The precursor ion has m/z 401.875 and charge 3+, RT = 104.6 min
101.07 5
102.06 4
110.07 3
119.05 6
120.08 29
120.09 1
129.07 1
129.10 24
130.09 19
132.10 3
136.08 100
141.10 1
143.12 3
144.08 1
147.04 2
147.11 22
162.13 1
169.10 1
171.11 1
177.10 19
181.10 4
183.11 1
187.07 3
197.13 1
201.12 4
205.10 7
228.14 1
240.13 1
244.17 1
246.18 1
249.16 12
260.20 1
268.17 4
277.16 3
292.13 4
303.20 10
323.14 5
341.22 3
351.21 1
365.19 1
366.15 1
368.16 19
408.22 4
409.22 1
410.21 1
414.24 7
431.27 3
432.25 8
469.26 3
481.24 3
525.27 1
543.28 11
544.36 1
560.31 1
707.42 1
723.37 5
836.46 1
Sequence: GFYIYQEGVK - 0.99
Chemical formula: C58H82N12O16; Protein's organism: Homo sapiens; Precursor neutral mass: 1202.603 Da; Order not fixed by the main ion series: G1-F2
Peak assignments:
101.07 5 imm Q
102.06 4 imm E
110.07 3 unassigned
119.05 6 unassigned
120.08 29 imm F
120.09 1 unassigned
129.07 1 unassigned
129.10 24 y1-H2O
130.09 19 y1-NH3
132.10 3 unassigned
136.08 100 imm Y
141.10 1 unassigned
143.12 3 unassigned
144.08 1 unassigned
147.04 2 unassigned
147.11 22 y1
162.13 1 unassigned
169.10 1 unassigned
171.11 1 unassigned
177.10 19 a2
181.10 4 unassigned
183.11 1 unassigned
187.07 3 internal EG
197.13 1 unassigned
201.12 4 unassigned
205.10 7 b2
228.14 1 unassigned
240.13 1 unassigned
244.17 1 unassigned
246.18 1 y2
249.16 12 internal YI-CO
260.20 1 unassigned
268.17 4 unassigned
277.16 3 internal YI
292.13 4 internal YQ
303.20 10 y3
323.14 5 unassigned
341.22 3 unassigned
351.21 1 unassigned
365.19 1 unassigned
366.15 1 unassigned
368.16 19 b3
408.22 4 unassigned
409.22 1 unassigned
410.21 1 y7-NH3 2+
414.24 7 y4-H2O
431.27 3 unassigned
432.25 8 y4
469.26 3 unassigned
481.24 3 b4
525.27 1 unassigned
543.28 11 y5-NH3
544.36 1 unassigned
560.31 1 y5
707.42 1 unassigned
723.37 5 y6
836.46 1 y7

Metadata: The origin of the sample is Homo sapiens. Recorded for this sample: method: Q Exactive, LC-MS/MS. The protein sample was treated with trypsin for digestion. Acquired with HCD fragmentation.